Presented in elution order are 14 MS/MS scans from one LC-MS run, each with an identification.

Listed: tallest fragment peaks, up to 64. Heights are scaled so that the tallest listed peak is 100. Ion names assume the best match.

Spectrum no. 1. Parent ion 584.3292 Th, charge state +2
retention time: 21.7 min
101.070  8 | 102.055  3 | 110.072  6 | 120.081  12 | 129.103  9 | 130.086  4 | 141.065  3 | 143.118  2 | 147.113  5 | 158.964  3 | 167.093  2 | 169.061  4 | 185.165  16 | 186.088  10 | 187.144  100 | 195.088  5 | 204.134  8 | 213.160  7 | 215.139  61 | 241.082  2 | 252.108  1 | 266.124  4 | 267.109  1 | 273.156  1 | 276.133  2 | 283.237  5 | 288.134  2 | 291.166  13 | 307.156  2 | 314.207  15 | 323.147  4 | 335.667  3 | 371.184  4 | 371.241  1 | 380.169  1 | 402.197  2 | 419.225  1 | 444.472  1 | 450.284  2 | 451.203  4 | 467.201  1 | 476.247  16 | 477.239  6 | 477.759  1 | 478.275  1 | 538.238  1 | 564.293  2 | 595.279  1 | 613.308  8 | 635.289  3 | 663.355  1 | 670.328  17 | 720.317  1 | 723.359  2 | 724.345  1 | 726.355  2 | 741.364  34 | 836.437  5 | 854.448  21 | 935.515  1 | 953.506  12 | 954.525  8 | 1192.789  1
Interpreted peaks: y1 +K (147.113), y2 +G (204.134), y3 +S (291.166), y4 +Q (419.225), y5 +G (476.247), y6 +H (613.308), y6++ (307.156), y7 +G (670.328), y7++ (335.667), y8 +A (741.364), y8++ (371.184), y9 +I (854.448), b2 +TI (215.139), b3 +V (314.207), y1-H2O (129.103), y1-NH3 (130.086), y3-H2O (273.156), y4-NH3 (402.197), y8-H2O (723.359), y9-H2O (836.437), a2 (187.144), int(GH-CO) (167.093), int(IV-CO) (185.165), int(GQ) (186.088), int(GH) (195.088), int(IV) (213.160), int(GHG) (252.108), int(AGH) (266.124), int(HGQ) (323.147), int(GHGQ) (380.169), immonium Q (101.070), immonium H (110.072)
Peptide: TIVIAGHGQSGK
How sure: 99%
Elemental formula: C50H86N16O16
Calculated monoisotopic mass: 1166.6408 Da
Precursor mass error: +2.6 ppm
Bond coverage: 10 of 11
Observed mass: 1166.644 Da

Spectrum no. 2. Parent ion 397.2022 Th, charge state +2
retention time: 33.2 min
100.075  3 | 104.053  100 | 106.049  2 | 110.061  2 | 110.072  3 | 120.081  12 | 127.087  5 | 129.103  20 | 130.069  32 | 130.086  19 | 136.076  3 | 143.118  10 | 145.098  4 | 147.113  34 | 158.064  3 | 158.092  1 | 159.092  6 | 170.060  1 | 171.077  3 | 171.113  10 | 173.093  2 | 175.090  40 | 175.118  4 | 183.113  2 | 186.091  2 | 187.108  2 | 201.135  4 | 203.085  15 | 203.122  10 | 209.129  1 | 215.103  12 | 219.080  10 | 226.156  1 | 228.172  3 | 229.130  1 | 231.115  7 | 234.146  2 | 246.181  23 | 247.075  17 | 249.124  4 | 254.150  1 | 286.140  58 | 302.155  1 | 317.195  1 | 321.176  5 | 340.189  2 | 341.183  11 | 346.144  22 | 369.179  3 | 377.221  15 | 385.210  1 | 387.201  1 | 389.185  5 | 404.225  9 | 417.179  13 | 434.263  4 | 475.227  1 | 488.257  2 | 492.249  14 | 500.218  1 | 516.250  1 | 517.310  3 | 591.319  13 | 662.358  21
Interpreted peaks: y1 +K (147.113), y2 +V (246.181), y3 +M (377.221), y4 +D (492.249), y5 +V (591.319), y6 +A (662.358), b2 +MA (203.085), b3 +V (302.155), b4 +D (417.179), y1-H2O (129.103), y1-NH3 (130.086), y2-H2O (228.172), y4-NH3 (475.227), a2 (175.090), a4 (389.185), int(AV-CO) (143.118), int(AV) (171.113), int(VD-CO) (187.108), int(MV-CO) (203.122), int(VD) (215.103), int(DM-CO) (219.080), int(MV) (231.115), int(DM) (247.075), int(AVD) (286.140), int(VDM) (346.144), immonium M (104.053)
Peptide: MAVDMVK
How sure: 99%
Elemental formula: C33H60N8O10S2
Calculated monoisotopic mass: 792.3874 Da
Precursor mass error: +3.1 ppm
Bond coverage: 6 of 6
Observed mass: 792.390 Da

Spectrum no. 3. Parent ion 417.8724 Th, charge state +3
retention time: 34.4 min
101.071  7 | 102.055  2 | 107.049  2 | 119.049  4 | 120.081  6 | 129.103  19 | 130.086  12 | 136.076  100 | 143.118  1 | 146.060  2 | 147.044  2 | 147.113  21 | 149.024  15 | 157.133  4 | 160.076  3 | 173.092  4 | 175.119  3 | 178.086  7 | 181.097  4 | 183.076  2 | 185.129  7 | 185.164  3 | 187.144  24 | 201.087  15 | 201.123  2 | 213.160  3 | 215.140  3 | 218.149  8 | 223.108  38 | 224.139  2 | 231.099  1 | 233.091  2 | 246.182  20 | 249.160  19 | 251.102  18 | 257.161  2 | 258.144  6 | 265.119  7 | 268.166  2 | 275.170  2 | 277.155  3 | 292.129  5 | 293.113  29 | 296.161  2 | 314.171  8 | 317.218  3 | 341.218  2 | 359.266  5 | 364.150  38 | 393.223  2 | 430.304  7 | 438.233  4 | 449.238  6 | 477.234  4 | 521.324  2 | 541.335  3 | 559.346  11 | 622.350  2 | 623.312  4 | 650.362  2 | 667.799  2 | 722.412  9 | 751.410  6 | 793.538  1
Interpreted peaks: y1 +K (147.113), y4 +AFR (521.324), y5 +E (650.362), y6 +T (751.410), b2 +SY (251.102), y1-H2O (129.103), y1-NH3 (130.086), b2-H2O (233.091), a2 (223.108), immonium E (102.055), immonium F (120.081), immonium Y (136.076)
Peptide: SYSYTEAFRK
How sure: 98%
Elemental formula: C57H82N14O18
Calculated monoisotopic mass: 1250.5932 Da
Precursor mass error: +1.8 ppm
Bond coverage: 5 of 9
Observed mass: 1250.595 Da
Probable second peptide in the scan: IYEAIVK, charge 2, m/z 418.25; its peaks: y2 (246.182), b2 (277.155), y3 (359.266), y4 (430.304), b4 (477.234), y5 (559.346), y6 (722.412)

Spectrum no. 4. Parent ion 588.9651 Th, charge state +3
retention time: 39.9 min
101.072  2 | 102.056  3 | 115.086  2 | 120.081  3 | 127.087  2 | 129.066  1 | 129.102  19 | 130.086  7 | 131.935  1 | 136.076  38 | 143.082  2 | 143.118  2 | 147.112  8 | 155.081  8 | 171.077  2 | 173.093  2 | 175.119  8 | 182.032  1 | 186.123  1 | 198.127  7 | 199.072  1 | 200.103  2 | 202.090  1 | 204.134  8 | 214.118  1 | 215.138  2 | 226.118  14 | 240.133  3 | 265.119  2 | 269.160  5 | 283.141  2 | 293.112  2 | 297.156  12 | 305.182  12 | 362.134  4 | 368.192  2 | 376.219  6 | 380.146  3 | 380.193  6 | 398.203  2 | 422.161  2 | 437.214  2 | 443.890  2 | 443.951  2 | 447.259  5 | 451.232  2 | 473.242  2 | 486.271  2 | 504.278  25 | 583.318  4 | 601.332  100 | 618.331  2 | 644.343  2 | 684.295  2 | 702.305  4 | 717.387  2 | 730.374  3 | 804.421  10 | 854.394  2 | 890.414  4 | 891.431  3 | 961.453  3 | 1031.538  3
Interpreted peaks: y1 +R (175.119), y6 (717.387), y7 +S (804.421), y9 +NI (1031.538), y11++ +AV (601.332), y13++ +EE (730.374), b2 +AA (143.082), b9 (961.453), a2 (115.086), int(VN-CO) (186.123), int(VN) (214.118), int(YE-CO) (265.119), int(YE) (293.112), immonium E (102.056), immonium Y (136.076)
Peptide: AAYEEAVNISVGEKER
How sure: 99%
Elemental formula: C75H121N21O28
Calculated monoisotopic mass: 1763.8690 Da
Precursor mass error: +2.5 ppm
Bond coverage: 7 of 15
Observed mass: 1763.873 Da

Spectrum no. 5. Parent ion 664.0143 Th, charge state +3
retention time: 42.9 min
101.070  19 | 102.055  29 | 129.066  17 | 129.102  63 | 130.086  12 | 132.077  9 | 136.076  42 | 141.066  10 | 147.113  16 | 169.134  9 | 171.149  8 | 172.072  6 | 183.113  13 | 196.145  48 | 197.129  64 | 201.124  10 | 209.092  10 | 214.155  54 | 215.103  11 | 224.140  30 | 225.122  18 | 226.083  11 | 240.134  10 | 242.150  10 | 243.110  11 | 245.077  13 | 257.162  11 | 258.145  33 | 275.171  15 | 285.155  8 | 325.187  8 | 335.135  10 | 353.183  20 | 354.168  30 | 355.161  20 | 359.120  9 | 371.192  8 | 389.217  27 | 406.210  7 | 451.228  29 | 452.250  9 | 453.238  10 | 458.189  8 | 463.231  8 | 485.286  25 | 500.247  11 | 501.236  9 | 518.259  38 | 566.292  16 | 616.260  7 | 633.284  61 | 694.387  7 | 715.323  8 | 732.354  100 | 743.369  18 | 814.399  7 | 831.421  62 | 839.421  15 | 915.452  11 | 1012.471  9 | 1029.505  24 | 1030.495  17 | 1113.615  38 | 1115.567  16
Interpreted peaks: y1 +K (147.113), y2 +Q (275.171), y3 +N (389.217), y4 +E (518.259), y5 +D (633.284), y6 +V (732.354), y7 +V (831.421), y10 +GNI (1115.567), b2 +QL (242.150), b3 +E (371.192), y1-H2O (129.102), y1-NH3 (130.086), y2-H2O (257.162), y2-NH3 (258.145), y4-H2O (500.247), y4-NH3 (501.236), y5-NH3 (616.260), y6-NH3 (715.323), y7-NH3 (814.399), b2-H2O (224.140), b2-NH3 (225.122), b3-H2O (353.183), b3-NH3 (354.168), b4-H2O (452.250), b4-NH3 (453.238), b5-H2O (566.292), b6-H2O (694.387), b8-NH3 (915.452), b9-NH3 (1029.505), a1 (101.070), a2 (214.155), int(GN) (172.072), int(VD) (215.103), int(NQ) (243.110), int(DE) (245.077), int(GNI) (285.155), int(YGN) (335.135), int(DEN) (359.120), int(NKY) (406.210), int(VDEN) (458.189), int(NKYG) (463.231), immonium E (102.055), immonium Y (136.076)
Peptide: QLEVNKYGNIVVDENQK
How sure: 99%
Elemental formula: C86H140N24O30
Calculated monoisotopic mass: 1989.0167 Da
Precursor mass error: +2.2 ppm
Bond coverage: 10 of 16
Observed mass: 1989.021 Da

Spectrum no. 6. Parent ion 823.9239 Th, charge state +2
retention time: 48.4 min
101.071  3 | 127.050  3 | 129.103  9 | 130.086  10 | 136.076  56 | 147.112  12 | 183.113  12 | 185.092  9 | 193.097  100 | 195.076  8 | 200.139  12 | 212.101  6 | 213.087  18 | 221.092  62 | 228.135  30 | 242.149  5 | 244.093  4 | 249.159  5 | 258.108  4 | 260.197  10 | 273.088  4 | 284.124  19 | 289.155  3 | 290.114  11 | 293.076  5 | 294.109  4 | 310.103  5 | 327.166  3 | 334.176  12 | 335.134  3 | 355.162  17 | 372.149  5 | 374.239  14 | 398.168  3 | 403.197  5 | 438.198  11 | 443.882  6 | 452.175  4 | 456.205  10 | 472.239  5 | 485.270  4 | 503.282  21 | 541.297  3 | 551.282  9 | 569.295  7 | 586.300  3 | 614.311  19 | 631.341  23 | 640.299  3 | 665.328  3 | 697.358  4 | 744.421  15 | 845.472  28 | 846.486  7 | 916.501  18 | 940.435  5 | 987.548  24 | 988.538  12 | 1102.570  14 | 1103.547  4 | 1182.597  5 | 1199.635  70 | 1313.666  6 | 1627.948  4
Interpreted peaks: y1 +K (147.112), y2 +I (260.197), y3 +N (374.239), y4 +E (503.282), y5 +Q (631.341), y6 +L (744.421), y7 +T (845.472), y8 +A (916.501), y9 +A (987.548), y10 +D (1102.570), y11 +P (1199.635), y12 +N (1313.666), b2 +GY (221.092), b3 +I (334.176), y1-H2O (129.103), y1-NH3 (130.086), y4-H2O (485.270), y5-NH3 (614.311), y11-NH3 (1182.597), a2 (193.097), int(PD-CO) (185.092), int(IN-CO) (200.139), int(NP) (212.101), int(PD) (213.087), int(IN) (228.135), int(LQ) (242.149), int(EN) (244.093), int(QE) (258.108), int(PDA) (284.124), int(PDAA) (355.162), int(QEN) (372.149), int(NPDA) (398.168), int(PDAAT) (456.205), int(TLQE) (472.239), int(PDAATL) (569.295), immonium Q (101.071), immonium Y (136.076)
Peptide: GYINPDAATLQENIK
How sure: 99%
Elemental formula: C72H115N19O25
Calculated monoisotopic mass: 1645.8312 Da
Precursor mass error: +1.3 ppm
Bond coverage: 13 of 14
Observed mass: 1645.833 Da

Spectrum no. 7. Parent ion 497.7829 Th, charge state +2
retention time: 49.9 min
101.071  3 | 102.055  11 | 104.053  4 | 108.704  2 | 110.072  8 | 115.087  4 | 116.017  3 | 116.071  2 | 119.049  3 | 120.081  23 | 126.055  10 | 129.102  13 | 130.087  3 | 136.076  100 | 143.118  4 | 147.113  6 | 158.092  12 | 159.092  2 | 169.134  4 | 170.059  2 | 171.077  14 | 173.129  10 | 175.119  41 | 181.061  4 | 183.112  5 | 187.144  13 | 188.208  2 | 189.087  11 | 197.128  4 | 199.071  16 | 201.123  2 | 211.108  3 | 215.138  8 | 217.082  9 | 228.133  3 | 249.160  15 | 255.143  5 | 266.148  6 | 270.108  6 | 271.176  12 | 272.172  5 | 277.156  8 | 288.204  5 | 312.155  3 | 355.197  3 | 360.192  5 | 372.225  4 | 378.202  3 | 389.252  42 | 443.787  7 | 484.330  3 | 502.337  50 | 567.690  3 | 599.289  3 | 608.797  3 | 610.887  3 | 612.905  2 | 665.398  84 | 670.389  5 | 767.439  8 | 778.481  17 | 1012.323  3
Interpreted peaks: y1 +R (175.119), y2 +L (288.204), y3 +T (389.252), y4 +L (502.337), y5 +Y (665.398), y6 +I (778.481), b2 +ES (217.082), y1-NH3 (158.092), y2-NH3 (271.176), y3-NH3 (372.225), y4-H2O (484.330), b2-H2O (199.071), b3-H2O (312.155), a1 (102.055), a2 (189.087), int(SI-CO) (173.129), int(SI-H2O) (183.112), int(LT-CO) (187.144), int(LT-H2O) (197.128), int(SI) (201.123), int(LT) (215.138), int(IY-CO) (249.160), int(IY) (277.156), int(YLT-H2O) (360.192), int(YLT) (378.202), immonium Y (136.076)
Peptide: ESIYLTLR
How sure: 99%
Elemental formula: C45H75N11O14
Calculated monoisotopic mass: 993.5495 Da
Precursor mass error: +1.8 ppm
Bond coverage: 6 of 7
Observed mass: 993.551 Da

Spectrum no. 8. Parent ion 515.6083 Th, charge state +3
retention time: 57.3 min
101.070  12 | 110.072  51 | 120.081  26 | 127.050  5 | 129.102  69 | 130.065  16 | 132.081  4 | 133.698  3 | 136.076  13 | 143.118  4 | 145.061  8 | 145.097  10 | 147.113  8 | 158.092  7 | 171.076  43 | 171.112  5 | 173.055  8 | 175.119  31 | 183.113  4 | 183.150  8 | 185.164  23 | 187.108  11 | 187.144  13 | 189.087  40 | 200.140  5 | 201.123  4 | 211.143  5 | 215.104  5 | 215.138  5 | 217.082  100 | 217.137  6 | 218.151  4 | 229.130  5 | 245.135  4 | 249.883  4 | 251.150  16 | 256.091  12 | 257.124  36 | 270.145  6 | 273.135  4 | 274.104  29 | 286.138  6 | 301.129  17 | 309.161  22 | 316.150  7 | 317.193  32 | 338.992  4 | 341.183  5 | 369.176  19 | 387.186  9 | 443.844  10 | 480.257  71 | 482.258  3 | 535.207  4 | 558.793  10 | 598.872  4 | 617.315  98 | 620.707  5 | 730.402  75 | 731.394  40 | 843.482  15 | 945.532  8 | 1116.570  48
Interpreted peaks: y1 +R (175.119), y3 +AA (317.193), y4 +Y (480.257), y5 +H (617.315), y5++ (309.161), y6 +L (730.402), y7 +I (843.482), y10 +GDT (1116.570), y10++ (558.793), b2 +TD (217.082), b3 +V (316.150), y1-NH3 (158.092), y2-NH3 (229.130), a2 (189.087), int(IG-CO) (143.118), int(GD-CO) (145.061), int(IG) (171.112), int(GD) (173.055), int(DV-CO) (187.108), int(TI-CO) (187.144), int(DV) (215.104), int(TI) (215.138), int(LH) (251.150), int(GDT-H2O) (256.091), int(HY-CO) (273.135), int(GDT) (274.104), int(IGD) (286.138), int(HY) (301.129), int(IGDT) (387.186), immonium H (110.072), immonium Y (136.076)
Peptide: TDVIGDTILHYAAR
How sure: 99%
Elemental formula: C68H109N19O22
Calculated monoisotopic mass: 1543.7995 Da
Precursor mass error: +2.3 ppm
Bond coverage: 9 of 13
Observed mass: 1543.803 Da

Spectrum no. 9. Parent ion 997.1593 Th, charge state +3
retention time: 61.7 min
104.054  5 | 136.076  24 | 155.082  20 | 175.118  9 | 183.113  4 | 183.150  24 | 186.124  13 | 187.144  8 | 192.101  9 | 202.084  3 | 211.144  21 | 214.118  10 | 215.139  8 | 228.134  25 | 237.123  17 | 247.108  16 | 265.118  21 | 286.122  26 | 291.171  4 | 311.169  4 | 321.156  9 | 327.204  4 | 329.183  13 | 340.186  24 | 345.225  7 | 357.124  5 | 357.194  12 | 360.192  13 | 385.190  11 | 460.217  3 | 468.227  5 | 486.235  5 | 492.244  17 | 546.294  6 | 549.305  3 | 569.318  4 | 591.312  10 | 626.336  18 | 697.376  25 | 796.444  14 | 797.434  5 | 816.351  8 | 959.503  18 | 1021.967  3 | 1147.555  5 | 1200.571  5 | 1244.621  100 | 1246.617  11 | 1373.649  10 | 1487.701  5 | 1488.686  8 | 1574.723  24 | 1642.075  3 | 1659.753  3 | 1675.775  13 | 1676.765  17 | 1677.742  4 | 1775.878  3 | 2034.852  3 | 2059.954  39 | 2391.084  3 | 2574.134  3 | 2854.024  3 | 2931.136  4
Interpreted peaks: y1 +R (175.118), y3 +GI (345.225), y5 +SH (569.318), y6 +G (626.336), y7 +A (697.376), y8 +V (796.444), y9 +Y (959.503), y11 +GM (1147.555), y12 +P (1244.621), y13 +E (1373.649), y14 +N (1487.701), y15 +S (1574.723), y16 +T (1675.775), y20 (2059.954), b2 +YT (265.118), b4 +IN (492.244), b5 +V (591.312), y7-H2O++ (340.186), y20-NH3++ (1021.967), b2-H2O (247.108), b3-H2O (360.192), a2 (237.123), int(PG) (155.082), int(PL-CO) (183.150), int(NV-CO) (186.124), int(TI-CO) (187.144), int(PL) (211.144), int(NV) (214.118), int(TI) (215.139), int(IN) (228.134), int(PGM) (286.122), int(NVP) (311.169), int(INV) (327.204), int(TIN) (329.183), int(PGMV) (385.190), int(PGMVT) (486.235), immonium M (104.054), immonium Y (136.076), y16 M+1 (1676.765)
Peptide: YTINVPLEPGMVTSNEPGMYVAGSHGIR
How sure: 99%
Elemental formula: C131H205N35O41S2
Calculated monoisotopic mass: 2988.4474 Da
Precursor mass error: +2.9 ppm
Bond coverage: 17 of 27
Observed mass: 2988.456 Da

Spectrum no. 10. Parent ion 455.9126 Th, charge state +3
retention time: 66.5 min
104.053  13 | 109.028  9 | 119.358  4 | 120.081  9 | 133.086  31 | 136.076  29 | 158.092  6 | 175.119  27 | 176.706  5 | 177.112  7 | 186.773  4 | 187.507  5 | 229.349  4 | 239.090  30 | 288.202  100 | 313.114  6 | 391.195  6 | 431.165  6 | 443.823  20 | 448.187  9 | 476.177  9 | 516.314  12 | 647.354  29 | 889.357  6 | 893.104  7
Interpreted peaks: y1 +R (175.119), y2 +I (288.202), y4 +LD (516.314), y5 +M (647.354), b4-NH3 (313.114), b5-NH3 (476.177), a2 (158.092), immonium M (104.053), immonium Y (136.076)
Peptide: QGSGYLIMLDIR
How sure: 90%
Elemental formula: C60H100N16O18S
Calculated monoisotopic mass: 1364.7122 Da
Precursor mass error: +2.7 ppm
Bond coverage: 4 of 11
Observed mass: 1364.716 Da

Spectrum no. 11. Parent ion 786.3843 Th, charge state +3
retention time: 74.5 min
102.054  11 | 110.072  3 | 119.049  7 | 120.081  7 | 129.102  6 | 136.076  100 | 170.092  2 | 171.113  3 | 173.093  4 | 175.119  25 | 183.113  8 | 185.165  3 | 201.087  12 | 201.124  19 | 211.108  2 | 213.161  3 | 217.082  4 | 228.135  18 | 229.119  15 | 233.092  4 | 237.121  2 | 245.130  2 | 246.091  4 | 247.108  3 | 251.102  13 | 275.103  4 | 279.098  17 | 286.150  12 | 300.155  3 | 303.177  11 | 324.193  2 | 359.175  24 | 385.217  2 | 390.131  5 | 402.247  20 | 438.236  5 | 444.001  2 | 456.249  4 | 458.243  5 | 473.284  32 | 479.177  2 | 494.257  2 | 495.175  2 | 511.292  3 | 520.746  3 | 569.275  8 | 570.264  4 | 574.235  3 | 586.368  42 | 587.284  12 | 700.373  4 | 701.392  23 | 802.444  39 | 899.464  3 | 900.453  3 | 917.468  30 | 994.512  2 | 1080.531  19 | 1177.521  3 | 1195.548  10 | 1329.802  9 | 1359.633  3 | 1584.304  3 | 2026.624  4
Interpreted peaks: y1 +R (175.119), y2 +Q (303.177), y3 +V (402.247), y4 +A (473.284), y5 +I (586.368), y6 +D (701.392), y7 +T (802.444), y8 +D (917.468), y9 +Y (1080.531), y10 +D (1195.548), b2 +EV (229.119), b4 +LN (456.249), b5 +M (587.284), b6 +L (700.373), y2-NH3 (286.150), y3-NH3 (385.217), y8-H2O (899.464), y8-NH3 (900.453), b2-H2O (211.108), b3-H2O (324.193), b4-H2O (438.236), b5-H2O (569.275), b5-NH3 (570.264), a1 (102.054), a2 (201.124), int(IG) (171.113), int(VL-CO) (185.165), int(VL) (213.161), int(DT) (217.082), int(LN) (228.135), int(ML) (245.130), int(NM) (246.091), int(YD-CO) (251.102), int(YD) (279.098), int(IGE) (300.155), int(LNM) (359.175), int(VLNM) (458.243), int(DYDT) (495.175), immonium Y (136.076)
Peptide: EVLNMLIGEYDYDTDIAVQR
How sure: 99%
Elemental formula: C103H161N25O36S
Calculated monoisotopic mass: 2356.1257 Da
Precursor mass error: +2.3 ppm
Bond coverage: 14 of 19
Observed mass: 2356.131 Da

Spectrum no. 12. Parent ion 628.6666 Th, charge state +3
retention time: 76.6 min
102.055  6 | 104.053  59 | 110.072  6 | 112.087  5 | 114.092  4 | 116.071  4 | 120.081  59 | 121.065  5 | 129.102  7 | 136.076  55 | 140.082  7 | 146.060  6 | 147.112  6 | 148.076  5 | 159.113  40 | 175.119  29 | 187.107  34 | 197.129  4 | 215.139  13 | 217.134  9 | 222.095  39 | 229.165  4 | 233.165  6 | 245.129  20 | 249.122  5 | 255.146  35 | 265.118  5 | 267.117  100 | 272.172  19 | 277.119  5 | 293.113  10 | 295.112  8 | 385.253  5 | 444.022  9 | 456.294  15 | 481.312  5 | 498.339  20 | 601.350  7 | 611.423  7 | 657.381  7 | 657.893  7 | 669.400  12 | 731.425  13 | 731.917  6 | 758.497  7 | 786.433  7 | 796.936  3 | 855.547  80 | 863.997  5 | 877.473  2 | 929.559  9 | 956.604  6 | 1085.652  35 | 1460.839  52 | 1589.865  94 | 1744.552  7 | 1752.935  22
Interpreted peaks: y1 +R (175.119), y2 +P (272.172), y3 +L (385.253), y4 +A (456.294), y6 +NV (669.400), y8 +FI (929.559), y9 +R (1085.652), y11++ +LD (657.381), y12 +F (1460.839), y13 +E (1589.865), y14 +Y (1752.935), b2 +MY (295.112), y2-NH3 (255.146), y13-H2O++ (786.433), a2 (267.117), int(EF-CO) (249.122), int(YE-CO) (265.118), int(EF) (277.119), int(YE) (293.113), immonium E (102.055), immonium M (104.053), immonium R-NH3 (112.087), immonium F (120.081), immonium Y (136.076)
Peptide: MYEFLDRFINVALPR
How sure: 99%
Elemental formula: C88H134N22O22S
Calculated monoisotopic mass: 1882.9764 Da
Precursor mass error: +0.8 ppm
Bond coverage: 11 of 14
Observed mass: 1882.978 Da

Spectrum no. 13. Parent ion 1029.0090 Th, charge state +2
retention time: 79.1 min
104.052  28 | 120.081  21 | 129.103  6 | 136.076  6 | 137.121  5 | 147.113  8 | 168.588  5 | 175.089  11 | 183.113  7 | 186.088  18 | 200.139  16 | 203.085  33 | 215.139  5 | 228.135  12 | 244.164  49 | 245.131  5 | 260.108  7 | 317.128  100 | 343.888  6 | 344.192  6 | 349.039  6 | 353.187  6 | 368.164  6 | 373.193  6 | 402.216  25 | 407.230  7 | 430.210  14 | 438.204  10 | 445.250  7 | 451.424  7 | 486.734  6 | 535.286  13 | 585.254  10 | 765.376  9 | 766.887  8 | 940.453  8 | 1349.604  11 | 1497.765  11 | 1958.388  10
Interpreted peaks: y1 +K (147.113), y2 +P (244.164), y3 +Y (407.230), y4 +Q (535.286), y6 +TE (765.376), b2 +MA (203.085), b3 +N (317.128), b4 +I (430.210), y1-H2O (129.103), a2 (175.089), a4 (402.216), int(AN) (186.088), int(NI-CO) (200.139), int(TL) (215.139), int(NI) (228.135), int(IM) (245.131), int(MQ) (260.108), int(IMQ) (373.193), immonium M (104.052), immonium F (120.081), immonium Y (136.076)
Peptide: MANIMQLETLFTEQYPK
How sure: 99%
Elemental formula: C92H145N21O28S2
Calculated monoisotopic mass: 2056.0009 Da
Precursor mass error: +1.2 ppm
Bond coverage: 8 of 16
Observed mass: 2056.003 Da

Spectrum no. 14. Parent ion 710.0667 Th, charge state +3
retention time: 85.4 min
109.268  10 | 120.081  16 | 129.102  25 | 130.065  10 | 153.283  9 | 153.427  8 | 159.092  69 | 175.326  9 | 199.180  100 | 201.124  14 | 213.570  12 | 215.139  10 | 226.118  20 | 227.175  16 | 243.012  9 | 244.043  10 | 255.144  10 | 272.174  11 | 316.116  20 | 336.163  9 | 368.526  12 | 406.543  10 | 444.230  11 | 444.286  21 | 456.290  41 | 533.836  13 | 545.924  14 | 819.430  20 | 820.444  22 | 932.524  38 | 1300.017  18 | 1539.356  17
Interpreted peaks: y2 +PR (272.174), y4 +IA (456.290), y7 +FTD (819.430), y8 +L (932.524), b2 +LI (227.175), y2-NH3 (255.144), a2 (199.180), int(DAE) (316.116), immonium F (120.081), immonium W (159.092)
Peptide: LIWDAEILNKLFTDIAPR
How sure: 90%
Elemental formula: C100H158N24O27
Calculated monoisotopic mass: 2127.1728 Da
Precursor mass error: +2.6 ppm
Bond coverage: 5 of 17
Observed mass: 2127.178 Da

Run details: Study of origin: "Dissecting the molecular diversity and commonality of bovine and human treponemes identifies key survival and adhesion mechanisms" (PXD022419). Comparative genomics of bovine digital dermatitis treponemes, human treponemes and a bovine gastrointestinal treponeme, supported by shotgun proteomics of the sequenced strains grown in routine culture. Proteomes were used to confirm expression of genes unique to bovine strains, such as the phosphate utilisation cluster and the mannuronic acid sugar pathway. Recorded for this sample: material: cell pellet. Enzyme used for proteolysis: trypsin. Acquisition instrument: Q Exactive.